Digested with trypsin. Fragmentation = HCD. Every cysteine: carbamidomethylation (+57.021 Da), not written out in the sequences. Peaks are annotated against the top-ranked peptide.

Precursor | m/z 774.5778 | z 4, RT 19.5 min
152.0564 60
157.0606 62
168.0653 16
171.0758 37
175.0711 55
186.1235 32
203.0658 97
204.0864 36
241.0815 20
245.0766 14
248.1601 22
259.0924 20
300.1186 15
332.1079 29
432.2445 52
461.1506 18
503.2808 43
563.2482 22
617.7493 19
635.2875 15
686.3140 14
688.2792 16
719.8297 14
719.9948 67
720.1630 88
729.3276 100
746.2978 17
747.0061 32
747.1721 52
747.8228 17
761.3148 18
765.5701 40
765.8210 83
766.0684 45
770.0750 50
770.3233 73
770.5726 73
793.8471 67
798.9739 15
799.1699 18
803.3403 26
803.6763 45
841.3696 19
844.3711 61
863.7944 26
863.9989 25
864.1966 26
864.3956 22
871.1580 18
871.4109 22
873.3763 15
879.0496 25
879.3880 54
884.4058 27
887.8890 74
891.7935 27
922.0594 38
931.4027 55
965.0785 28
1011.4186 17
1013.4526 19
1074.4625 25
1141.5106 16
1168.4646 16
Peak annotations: y2 (248.1601), y4 (432.2445), y5 (503.2808), y8 (884.4058), y9 (1013.4526), y10 (1141.5106), y11++ (635.2875), y13++ (729.3276), y14++ (793.8471), y15++ (844.3711), y15+++ (563.2482), y16++ (887.8890), y17++ (931.4027), y18++ (1011.4186), y21+++ (803.3403), y23+++ (879.0496), y24+++ (922.0594), y25+++ (965.0785), b2 (203.0658), b3 (332.1079), b4 (461.1506), b6 (688.2792), b9 (1074.4625), b10++ (617.7493), b13-H2O++ (746.2978), a2 (175.0711), precursor-H2O++++ (770.0750), precursor-NH3++++ (770.3233), EE-H2O internal (241.0815), DE internal (245.0766), EE internal (259.0924), precursor-NH3++++ isotope (770.5726), y21+++ isotope (803.6763), y23+++ isotope (879.3880)
Proposed peptides:
1. SDEENLKEECSSTESTQQEHEDAPSTK (prob. 99%)
Mods: only the fixed ones | Formula: C121H191N35O58S | Precursor error: +0.9 ppm